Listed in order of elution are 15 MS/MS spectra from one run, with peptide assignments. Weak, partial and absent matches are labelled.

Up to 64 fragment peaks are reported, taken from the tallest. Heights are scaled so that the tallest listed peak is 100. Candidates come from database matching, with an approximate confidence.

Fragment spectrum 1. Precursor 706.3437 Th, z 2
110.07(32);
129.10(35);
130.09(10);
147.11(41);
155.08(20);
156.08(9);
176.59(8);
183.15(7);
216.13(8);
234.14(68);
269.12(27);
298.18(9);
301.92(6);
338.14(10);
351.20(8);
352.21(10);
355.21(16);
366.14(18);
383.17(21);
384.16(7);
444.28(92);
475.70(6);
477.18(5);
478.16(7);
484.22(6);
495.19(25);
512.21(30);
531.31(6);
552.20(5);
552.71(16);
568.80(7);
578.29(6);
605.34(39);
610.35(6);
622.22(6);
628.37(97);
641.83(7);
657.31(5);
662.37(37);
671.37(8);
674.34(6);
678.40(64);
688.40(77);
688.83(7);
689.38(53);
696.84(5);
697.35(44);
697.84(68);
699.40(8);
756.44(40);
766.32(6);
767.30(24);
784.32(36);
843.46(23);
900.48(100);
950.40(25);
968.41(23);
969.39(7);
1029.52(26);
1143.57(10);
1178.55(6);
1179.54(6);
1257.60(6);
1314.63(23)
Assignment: PGNNEGSGAPSPLSK
P(correct): 99%
Mods: none; Molecular formula: C58H94N18O23; Precursor error: -0.8 ppm; Cleavages seen: 12 of 14; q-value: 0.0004
Fragment matches:
129.10 → y1-H2O
130.09 → y1-NH3
147.11 → y1
155.08 → b2
216.13 → y2-H2O
234.14 → y2
269.12 → b3
298.18 → SPL internal
366.14 → b4-NH3
383.17 → b4
444.28 → y4
484.22 → a5
495.19 → b5-NH3
512.21 → b5
531.31 → y5
552.20 → b6-NH3
610.35 → y6-H2O
628.37 → y6
697.84 → p-NH3(2+)
699.40 → y7
766.32 → b9-H2O
767.30 → b9-NH3
784.32 → b9
843.46 → y9
900.48 → y10
950.40 → b11-H2O
968.41 → b11
1029.52 → y11
1143.57 → y12
1178.55 → b13
1257.60 → y13
1314.63 → y14

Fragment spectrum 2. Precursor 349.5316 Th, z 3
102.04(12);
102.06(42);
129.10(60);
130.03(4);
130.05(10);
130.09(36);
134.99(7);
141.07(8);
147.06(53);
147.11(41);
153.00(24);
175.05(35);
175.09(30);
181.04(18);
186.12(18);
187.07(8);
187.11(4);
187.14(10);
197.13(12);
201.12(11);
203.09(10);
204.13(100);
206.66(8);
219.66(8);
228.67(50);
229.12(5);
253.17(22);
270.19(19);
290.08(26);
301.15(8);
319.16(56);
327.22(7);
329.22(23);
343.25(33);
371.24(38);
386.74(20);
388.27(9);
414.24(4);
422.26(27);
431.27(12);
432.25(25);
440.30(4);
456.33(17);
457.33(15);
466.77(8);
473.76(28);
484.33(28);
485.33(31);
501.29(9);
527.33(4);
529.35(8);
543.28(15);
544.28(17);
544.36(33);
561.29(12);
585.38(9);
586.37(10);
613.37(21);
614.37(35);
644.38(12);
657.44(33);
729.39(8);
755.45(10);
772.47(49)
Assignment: VCADLIRGAK at M+1
P(correct): 90%
Mods: none; Molecular formula: C44H80N14O13S; Cleavages seen: 7 of 9; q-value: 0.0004
Fragment matches:
129.10 → y1-H2O
130.09 → y1-NH3
147.11 → y1
175.09 → a2
201.12 → y2-NH3
203.09 → b2
290.08 → CAD internal
329.22 → y6(2+)
386.74 → y7(2+)
414.24 → y4-NH3
422.26 → y8(2+)
431.27 → y4
440.30 → LIRG internal
473.76 → y9(2+)
527.33 → y5-NH3
544.36 → y5
657.44 → y6
755.45 → y7-NH3
772.47 → y7

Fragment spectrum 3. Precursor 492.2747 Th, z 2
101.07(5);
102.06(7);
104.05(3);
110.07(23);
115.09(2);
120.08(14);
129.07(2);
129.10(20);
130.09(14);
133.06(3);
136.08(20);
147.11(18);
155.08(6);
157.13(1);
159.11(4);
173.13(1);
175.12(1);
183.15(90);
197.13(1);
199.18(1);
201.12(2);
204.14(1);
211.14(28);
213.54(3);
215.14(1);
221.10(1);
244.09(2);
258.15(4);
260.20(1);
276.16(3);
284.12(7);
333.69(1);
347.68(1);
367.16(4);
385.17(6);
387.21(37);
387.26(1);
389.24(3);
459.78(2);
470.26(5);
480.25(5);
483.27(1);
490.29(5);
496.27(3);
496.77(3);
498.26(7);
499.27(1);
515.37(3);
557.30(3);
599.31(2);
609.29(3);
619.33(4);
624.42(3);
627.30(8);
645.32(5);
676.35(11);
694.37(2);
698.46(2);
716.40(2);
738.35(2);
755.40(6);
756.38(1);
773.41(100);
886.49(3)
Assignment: PLPGETLEK
P(correct): 99%
Mods: none; Molecular formula: C44H74N10O15; Precursor error: +1.4 ppm; Cleavages seen: 8 of 8; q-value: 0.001
Fragment matches:
102.06 → imm. E
129.10 → y1-H2O
130.09 → y1-NH3
147.11 → y1
155.08 → PG internal
183.15 → a2
197.13 → TL-H2O internal
211.14 → b2
215.14 → TL internal
258.15 → y2-H2O
276.16 → y2
284.12 → PGE internal
385.17 → PGET internal
387.21 → y7(2+)
389.24 → y3
483.27 → p-H2O(2+)
490.29 → y4
498.26 → PGETL internal
619.33 → y5
627.30 → PGETLE internal
676.35 → y6
755.40 → y7-H2O
756.38 → y7-NH3
773.41 → y7
886.49 → y8

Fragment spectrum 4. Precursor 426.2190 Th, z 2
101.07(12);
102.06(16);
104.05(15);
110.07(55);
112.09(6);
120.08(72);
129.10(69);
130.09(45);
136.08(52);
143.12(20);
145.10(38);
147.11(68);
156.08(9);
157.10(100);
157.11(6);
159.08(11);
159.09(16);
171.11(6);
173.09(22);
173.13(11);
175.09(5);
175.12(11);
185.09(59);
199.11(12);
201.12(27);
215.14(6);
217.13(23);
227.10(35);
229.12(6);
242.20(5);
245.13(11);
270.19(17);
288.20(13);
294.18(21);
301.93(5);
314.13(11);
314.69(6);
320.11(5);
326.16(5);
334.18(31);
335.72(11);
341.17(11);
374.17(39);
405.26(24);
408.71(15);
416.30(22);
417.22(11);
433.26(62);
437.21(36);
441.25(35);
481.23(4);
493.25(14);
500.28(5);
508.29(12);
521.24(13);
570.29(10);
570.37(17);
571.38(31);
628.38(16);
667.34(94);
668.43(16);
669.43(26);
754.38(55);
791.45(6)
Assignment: PSPEFFK
P(correct): 99%
Mods: none; Molecular formula: C42H58N8O11; Precursor error: +1.1 ppm; Cleavages seen: 6 of 6; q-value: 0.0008
Fragment matches:
102.06 → imm. E
120.08 → imm. F
129.10 → y1-H2O
130.09 → y1-NH3
147.11 → y1
157.10 → a2
185.09 → b2
294.18 → y2
314.13 → SPE internal
334.18 → y5(2+)
374.17 → PEF internal
441.25 → y3
521.24 → PEFF internal
570.29 → y4
667.34 → y5
754.38 → y6

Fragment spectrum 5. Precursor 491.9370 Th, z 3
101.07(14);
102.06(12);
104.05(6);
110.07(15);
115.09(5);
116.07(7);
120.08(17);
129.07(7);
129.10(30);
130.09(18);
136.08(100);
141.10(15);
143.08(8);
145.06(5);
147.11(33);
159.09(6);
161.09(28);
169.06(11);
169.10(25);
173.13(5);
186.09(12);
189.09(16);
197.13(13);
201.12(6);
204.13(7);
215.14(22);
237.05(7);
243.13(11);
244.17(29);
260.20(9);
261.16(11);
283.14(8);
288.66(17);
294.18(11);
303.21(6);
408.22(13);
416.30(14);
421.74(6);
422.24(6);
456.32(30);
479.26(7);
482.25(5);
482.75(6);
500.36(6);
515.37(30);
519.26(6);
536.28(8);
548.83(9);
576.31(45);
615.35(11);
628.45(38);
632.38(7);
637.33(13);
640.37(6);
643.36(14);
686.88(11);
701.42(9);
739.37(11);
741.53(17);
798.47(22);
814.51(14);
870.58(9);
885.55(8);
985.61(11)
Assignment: TSGN[+0.9840]QDEILVIRK
P(correct): 90%
Competing matches: TSGNQ[+0.9840]DEILVIRK (5%)
The doubt is over which residue is modified.
Mods: deamidation on N4; Molecular formula: C62H108N18O23; Precursor error: +3.9 ppm; Cleavages seen: 10 of 12; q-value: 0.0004
Fragment matches for the leading candidate:
101.07 → imm. Q
102.06 → imm. E
129.10 → y1-H2O
130.09 → y1-NH3
147.11 → y1
161.09 → a2
189.09 → b2
303.21 → y2
416.30 → y3
515.37 → y4
548.83 → y9-NH3(2+)
628.45 → y5
643.36 → y11(2+)
686.88 → y12(2+)
741.53 → y6
870.58 → y7
985.61 → y8

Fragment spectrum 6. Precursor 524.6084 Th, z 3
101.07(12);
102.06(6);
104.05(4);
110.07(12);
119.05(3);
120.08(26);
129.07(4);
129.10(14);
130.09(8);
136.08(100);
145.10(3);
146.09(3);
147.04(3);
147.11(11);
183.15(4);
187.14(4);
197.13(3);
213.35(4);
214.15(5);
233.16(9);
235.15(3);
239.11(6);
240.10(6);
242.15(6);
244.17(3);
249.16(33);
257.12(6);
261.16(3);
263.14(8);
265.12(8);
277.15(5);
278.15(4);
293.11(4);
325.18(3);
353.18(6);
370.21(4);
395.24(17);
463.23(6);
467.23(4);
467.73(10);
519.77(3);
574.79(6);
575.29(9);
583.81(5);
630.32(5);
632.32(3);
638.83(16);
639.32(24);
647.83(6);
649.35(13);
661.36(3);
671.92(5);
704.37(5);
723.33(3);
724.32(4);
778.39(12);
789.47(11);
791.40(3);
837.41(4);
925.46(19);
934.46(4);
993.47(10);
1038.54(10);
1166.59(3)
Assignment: YLQQIFESQRMK at M+1
P(correct): 99%
Mods: none; Molecular formula: C70H111N19O20S; Cleavages seen: 9 of 11; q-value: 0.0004
Fragment matches:
101.07 → imm. Q
102.06 → imm. E
104.05 → imm. M
120.08 → imm. F
129.10 → y1-H2O
130.09 → y1-NH3
136.08 → imm. Y
147.11 → y1
214.15 → LQ-CO internal
242.15 → LQ internal
249.16 → a2
257.12 → QQ internal
277.15 → b2
278.15 → y2
370.21 → LQQ internal
463.23 → y7(2+)
519.77 → y8(2+)
575.29 → y9-NH3(2+)
583.81 → y9(2+)
632.32 → y5-NH3
639.32 → y10-NH3(2+)
647.83 → y10(2+)
649.35 → y5
704.37 → y11(2+)
778.39 → y6
925.46 → y7
1038.54 → y8
1166.59 → y9

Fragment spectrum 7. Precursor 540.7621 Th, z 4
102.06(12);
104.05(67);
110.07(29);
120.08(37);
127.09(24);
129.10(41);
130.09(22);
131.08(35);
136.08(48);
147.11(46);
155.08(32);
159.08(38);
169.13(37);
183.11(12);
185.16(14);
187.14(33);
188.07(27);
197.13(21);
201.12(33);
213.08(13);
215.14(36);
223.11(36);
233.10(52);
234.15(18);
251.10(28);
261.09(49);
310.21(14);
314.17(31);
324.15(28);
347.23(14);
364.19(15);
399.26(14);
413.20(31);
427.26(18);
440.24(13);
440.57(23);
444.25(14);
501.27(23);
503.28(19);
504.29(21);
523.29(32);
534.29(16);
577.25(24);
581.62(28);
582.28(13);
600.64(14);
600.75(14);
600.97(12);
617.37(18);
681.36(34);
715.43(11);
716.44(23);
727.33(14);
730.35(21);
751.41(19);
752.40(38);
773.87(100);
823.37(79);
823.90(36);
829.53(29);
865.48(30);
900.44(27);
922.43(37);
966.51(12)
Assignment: MEVGPVSSSRFGHYYDLSK at M+1
P(correct): 90%
Mods: none; Molecular formula: C96H143N25O30S; Cleavages seen: 8 of 18; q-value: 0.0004
Fragment matches:
102.06 → imm. E
104.05 → imm. M
110.07 → imm. H
120.08 → imm. F
129.10 → y1-H2O
130.09 → y1-NH3
136.08 → imm. Y
147.11 → y1
233.10 → a2
234.15 → y2
261.09 → b2
347.23 → y3
444.25 → y4-H2O
581.62 → y15(3+)
730.35 → y12(2+)
773.87 → y13(2+)
900.44 → y16(2+)

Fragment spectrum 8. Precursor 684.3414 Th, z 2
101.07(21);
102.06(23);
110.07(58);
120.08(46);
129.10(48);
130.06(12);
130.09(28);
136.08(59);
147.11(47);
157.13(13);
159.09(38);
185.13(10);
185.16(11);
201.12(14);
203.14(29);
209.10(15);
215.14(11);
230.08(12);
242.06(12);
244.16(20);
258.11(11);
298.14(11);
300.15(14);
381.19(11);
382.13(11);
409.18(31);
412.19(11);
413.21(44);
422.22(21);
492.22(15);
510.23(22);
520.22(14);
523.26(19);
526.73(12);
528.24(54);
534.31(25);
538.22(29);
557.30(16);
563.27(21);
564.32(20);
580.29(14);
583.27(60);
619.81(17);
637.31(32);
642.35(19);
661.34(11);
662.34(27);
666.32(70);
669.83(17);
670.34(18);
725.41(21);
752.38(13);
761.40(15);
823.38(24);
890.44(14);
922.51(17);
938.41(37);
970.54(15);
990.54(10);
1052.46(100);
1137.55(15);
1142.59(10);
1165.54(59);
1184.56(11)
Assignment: HAGGVTGGWDNLLA
P(correct): 99%
Mods: none; Molecular formula: C60H90N18O19; Precursor error: +3.9 ppm; Cleavages seen: 9 of 13; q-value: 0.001; Cleavage: one end was not made by the enzyme
Fragment matches:
110.07 → imm. H
159.09 → imm. W
185.13 → y2-H2O
203.14 → y2
209.10 → b2
412.19 → b9(2+)
422.22 → b5
523.26 → b6
526.73 → b11(2+)
580.29 → b7
583.27 → b12(2+)
637.31 → b8
823.38 → b9
938.41 → b10
1052.46 → b11
1137.55 → a12
1165.54 → b12

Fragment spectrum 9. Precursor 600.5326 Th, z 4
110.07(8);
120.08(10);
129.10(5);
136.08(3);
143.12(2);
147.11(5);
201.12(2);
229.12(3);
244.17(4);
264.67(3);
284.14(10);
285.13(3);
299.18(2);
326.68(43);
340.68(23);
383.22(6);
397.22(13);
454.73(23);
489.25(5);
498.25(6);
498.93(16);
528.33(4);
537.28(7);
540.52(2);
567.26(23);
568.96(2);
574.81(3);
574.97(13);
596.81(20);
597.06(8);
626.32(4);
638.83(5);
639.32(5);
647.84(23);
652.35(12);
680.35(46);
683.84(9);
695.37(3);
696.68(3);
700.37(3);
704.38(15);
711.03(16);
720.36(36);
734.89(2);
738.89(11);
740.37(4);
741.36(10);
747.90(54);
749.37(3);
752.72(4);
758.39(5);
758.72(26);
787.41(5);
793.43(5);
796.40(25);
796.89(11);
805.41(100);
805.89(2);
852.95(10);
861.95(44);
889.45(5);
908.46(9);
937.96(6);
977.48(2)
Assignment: no confident match

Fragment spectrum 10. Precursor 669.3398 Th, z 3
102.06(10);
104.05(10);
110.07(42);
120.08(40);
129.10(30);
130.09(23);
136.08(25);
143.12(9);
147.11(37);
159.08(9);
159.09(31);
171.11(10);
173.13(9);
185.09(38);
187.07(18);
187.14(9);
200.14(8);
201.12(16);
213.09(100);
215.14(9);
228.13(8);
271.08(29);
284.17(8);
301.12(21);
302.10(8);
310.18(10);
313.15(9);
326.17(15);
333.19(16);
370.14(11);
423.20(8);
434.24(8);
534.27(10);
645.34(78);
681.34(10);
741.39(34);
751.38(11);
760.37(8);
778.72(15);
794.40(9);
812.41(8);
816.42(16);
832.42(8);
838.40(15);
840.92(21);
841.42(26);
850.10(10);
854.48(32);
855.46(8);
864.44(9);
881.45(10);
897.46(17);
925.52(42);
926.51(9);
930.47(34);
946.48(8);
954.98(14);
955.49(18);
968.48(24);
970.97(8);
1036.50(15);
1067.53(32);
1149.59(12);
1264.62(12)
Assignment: PDLGTLENVHGLDPNTWK
P(correct): 99%
Mods: none; Molecular formula: C89H136N24O29; Precursor error: +3.5 ppm; Cleavages seen: 11 of 17; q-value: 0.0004
Fragment matches:
102.06 → imm. E
110.07 → imm. H
129.10 → y1-H2O
130.09 → y1-NH3
143.12 → LG-CO internal
147.11 → y1
159.08 → GT internal
159.09 → imm. W
171.11 → LG internal
185.09 → a2
187.14 → TL-CO internal
213.09 → b2
215.14 → TL internal
313.15 → PNT internal
326.17 → b3
333.19 → y2
423.20 → HGLD internal
434.24 → y3
534.27 → y9(2+)
645.34 → y5
681.34 → b13(2+)
760.37 → y6
812.41 → y14(2+)
832.42 → y15-NH3(2+)
840.92 → y15(2+)
841.42 → y15(2+)+i
897.46 → y16(2+)
930.47 → y8
946.48 → y17-NH3(2+)
954.98 → y17(2+)
955.49 → y17(2+)+i
1067.53 → y9

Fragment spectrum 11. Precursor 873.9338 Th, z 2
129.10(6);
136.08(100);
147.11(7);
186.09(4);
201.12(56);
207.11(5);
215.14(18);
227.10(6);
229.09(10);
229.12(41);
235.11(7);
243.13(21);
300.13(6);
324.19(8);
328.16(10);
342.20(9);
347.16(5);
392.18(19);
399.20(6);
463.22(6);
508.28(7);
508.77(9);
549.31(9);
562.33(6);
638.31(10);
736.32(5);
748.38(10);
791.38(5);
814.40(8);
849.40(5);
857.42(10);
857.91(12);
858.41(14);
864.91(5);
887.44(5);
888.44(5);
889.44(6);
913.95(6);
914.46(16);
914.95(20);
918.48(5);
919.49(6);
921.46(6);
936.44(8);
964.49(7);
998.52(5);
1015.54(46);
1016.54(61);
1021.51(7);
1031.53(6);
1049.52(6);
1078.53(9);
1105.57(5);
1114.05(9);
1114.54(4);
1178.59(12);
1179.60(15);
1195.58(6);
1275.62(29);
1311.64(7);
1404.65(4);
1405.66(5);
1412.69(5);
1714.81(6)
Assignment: EIVEPELSIEVCEEK at M+1
P(correct): 99%
Mods: none; Molecular formula: C75H124N16O29S; Cleavages seen: 8 of 14; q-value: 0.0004
Fragment matches:
129.10 → y1-H2O
147.11 → y1
215.14 → a2
243.13 → b2
324.19 → b3-H2O
342.20 → b3
638.31 → y11(2+)
736.32 → y6
849.40 → y7
936.44 → y8
1049.52 → y9
1275.62 → y11
1404.65 → y12
1405.66 → y12+i

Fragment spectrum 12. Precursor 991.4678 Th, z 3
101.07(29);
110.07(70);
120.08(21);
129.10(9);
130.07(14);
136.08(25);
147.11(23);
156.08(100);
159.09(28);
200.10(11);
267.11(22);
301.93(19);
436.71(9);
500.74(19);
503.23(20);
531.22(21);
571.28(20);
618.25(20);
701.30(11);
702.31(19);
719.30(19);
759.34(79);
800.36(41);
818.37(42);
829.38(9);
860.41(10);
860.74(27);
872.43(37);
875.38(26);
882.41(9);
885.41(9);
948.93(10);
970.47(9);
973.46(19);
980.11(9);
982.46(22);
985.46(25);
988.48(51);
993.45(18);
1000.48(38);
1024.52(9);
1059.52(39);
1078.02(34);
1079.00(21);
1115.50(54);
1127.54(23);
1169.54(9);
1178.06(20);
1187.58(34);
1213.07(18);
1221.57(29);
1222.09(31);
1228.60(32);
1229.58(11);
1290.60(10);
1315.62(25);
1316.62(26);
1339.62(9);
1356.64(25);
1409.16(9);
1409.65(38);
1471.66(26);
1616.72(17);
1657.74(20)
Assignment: YTEHSTVGLAQQWDQLDQLGMRMQH
P(correct): 99%
Mods: none; Molecular formula: C127H194N38O41S2; Precursor error: +3.7 ppm; Cleavages seen: 20 of 24; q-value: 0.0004; Cleavage: one end was not made by the enzyme
Fragment matches:
101.07 → imm. Q
110.07 → imm. H
136.08 → imm. Y
156.08 → y1
159.09 → imm. W
200.10 → AQ internal
267.11 → y2-NH3
436.71 → y7(2+)
500.74 → y8(2+)
503.23 → a4
531.22 → b4
571.28 → y4
618.25 → b5
701.30 → b6-H2O
702.31 → y5
719.30 → b6
759.34 → y6
800.36 → b7-H2O
818.37 → b7
829.38 → y13(2+)
860.41 → y22(3+)
860.74 → y22(3+)+i
872.43 → y7
875.38 → b8
948.93 → y15-NH3(2+)
970.47 → b9-H2O
985.46 → p-H2O(3+)
988.48 → b9
1000.48 → y8
1059.52 → b10
1078.02 → y18(2+)
1115.50 → y9
1127.54 → y19(2+)
1169.54 → b11-H2O
1178.06 → y20(2+)
1187.58 → b11
1213.07 → y21-NH3(2+)
1221.57 → y21(2+)
1228.60 → y10
1315.62 → b12
1316.62 → b12+i
1339.62 → y11-NH3
1356.64 → y11
1409.16 → b24(2+)
1471.66 → y12
1616.72 → b14
1657.74 → y13

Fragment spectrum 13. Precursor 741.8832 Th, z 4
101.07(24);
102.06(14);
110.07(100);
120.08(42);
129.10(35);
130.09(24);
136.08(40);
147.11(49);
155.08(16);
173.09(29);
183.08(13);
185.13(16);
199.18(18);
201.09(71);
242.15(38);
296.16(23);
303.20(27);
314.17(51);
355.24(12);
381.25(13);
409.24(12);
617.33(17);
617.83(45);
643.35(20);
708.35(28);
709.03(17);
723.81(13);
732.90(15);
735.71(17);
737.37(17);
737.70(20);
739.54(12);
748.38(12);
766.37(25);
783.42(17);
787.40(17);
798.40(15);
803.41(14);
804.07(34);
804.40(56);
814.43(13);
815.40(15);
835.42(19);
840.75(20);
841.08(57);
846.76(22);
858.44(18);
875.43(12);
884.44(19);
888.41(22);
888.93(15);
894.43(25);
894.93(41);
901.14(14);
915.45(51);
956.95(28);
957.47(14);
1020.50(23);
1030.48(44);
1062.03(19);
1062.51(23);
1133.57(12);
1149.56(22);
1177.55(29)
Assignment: EALLQLSSPLHFVNTHFN[+0.9840]GAGSPQDGVK
P(correct): 90%
Mods: deamidation on N18; Molecular formula: C132H202N36O42; Precursor error: +8.7 ppm; Cleavages seen: 17 of 27; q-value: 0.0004
Fragment matches:
101.07 → imm. Q
102.06 → a1
110.07 → imm. H
120.08 → imm. F
129.10 → y1-H2O
130.09 → y1-NH3
147.11 → y1
173.09 → a2
183.08 → b2-H2O
185.13 → AL internal
201.09 → b2
242.15 → LQ internal
296.16 → b3-H2O
303.20 → y3
314.17 → b3
355.24 → LLQ internal
409.24 → b4-H2O
643.35 → y6
708.35 → y20(3+)
737.37 → y21(3+)
766.37 → y22(3+)
787.40 → y8
804.07 → y23(3+)
804.40 → y23(3+)+i
846.76 → y24(3+)
858.44 → y9
884.44 → y25(3+)
888.41 → y17(2+)
915.45 → y10
956.95 → y18(2+)
1030.48 → y11
1062.03 → y20(2+)
1177.55 → y12

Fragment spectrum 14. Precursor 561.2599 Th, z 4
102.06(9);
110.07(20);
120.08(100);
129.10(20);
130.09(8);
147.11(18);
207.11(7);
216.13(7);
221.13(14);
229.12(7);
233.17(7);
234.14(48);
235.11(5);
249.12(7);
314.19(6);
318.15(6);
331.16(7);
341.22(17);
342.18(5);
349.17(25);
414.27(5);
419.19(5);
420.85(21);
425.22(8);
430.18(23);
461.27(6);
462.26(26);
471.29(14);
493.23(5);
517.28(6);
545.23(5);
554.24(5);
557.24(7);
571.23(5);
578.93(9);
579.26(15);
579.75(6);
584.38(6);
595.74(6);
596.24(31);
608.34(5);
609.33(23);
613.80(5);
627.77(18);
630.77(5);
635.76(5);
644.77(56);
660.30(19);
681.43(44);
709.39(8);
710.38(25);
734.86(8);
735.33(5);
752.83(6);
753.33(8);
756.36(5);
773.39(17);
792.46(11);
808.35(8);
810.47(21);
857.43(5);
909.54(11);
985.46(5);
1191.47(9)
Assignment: FSEHFSIHCCPPFTFLN[+0.9840]SK
P(correct): 99%
Mods: deamidation on N17; Molecular formula: C104H144N24O28S2; Precursor error: +3.6 ppm; Cleavages seen: 11 of 18; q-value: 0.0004
Fragment matches:
102.06 → imm. E
110.07 → imm. H
120.08 → imm. F
129.10 → y1-H2O
130.09 → y1-NH3
147.11 → y1
207.11 → a2
216.13 → y2-H2O
221.13 → FT-CO internal
229.12 → LN[+0.9840] internal
234.14 → y2
235.11 → b2
249.12 → FT internal
331.16 → y3-H2O
342.18 → PPF internal
349.17 → y3
430.18 → b11(3+)
462.26 → y4
493.23 → b8(2+)
517.28 → y9-H2O(2+)
545.23 → b14(3+)
596.24 → b10(2+)
609.33 → y5
635.76 → b11-H2O(2+)
644.77 → b11(2+)
710.38 → y6
808.35 → b14-H2O(2+)
857.43 → y7
985.46 → b8
1191.47 → b10

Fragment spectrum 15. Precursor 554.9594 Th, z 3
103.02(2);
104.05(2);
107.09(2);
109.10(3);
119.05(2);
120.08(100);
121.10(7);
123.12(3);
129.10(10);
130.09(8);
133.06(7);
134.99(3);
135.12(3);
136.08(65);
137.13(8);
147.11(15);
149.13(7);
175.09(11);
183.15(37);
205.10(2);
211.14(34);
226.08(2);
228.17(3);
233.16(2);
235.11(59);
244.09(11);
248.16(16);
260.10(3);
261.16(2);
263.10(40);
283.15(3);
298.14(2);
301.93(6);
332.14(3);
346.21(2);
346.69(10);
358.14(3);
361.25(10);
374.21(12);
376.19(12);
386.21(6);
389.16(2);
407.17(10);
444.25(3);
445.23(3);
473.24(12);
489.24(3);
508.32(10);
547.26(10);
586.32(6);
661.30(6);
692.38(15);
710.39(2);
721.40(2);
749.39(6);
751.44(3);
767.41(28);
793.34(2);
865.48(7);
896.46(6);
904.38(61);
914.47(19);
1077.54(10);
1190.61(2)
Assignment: DFLPLYFGW[+15.9949]FLTK
P(correct): 90%
Mods: oxidation on W9; Molecular formula: C86H115N15O19; Precursor error: +4.2 ppm; Cleavages seen: 11 of 12; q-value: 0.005
Fragment matches:
120.08 → imm. F
129.10 → y1-H2O
130.09 → y1-NH3
136.08 → imm. Y
147.11 → y1
183.15 → LP-CO internal
205.10 → FG internal
211.14 → LP internal
233.16 → FL-CO internal
235.11 → a2
248.16 → y2
260.10 → GW[+15.9949] internal
261.16 → FL internal
263.10 → b2
346.69 → y5-H2O(2+)
361.25 → y3
374.21 → PLY internal
376.19 → b3
407.17 → FGW[+15.9949] internal
473.24 → b4
508.32 → y4
586.32 → b5
692.38 → y5-H2O
710.39 → y5
767.41 → y6
896.46 → b7
914.47 → y7
1077.54 → y8

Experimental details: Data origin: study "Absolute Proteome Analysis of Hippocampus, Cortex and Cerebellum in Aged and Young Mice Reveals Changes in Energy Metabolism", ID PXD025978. The sample derives from Mus musculus. The sample: strain: C57BL/10J; extract: SDS lysate, MED FASP LysC and trypsin digest. The peptides result from digestion with trypsin. Instrument: Q Exactive HF; fragmentation: HCD.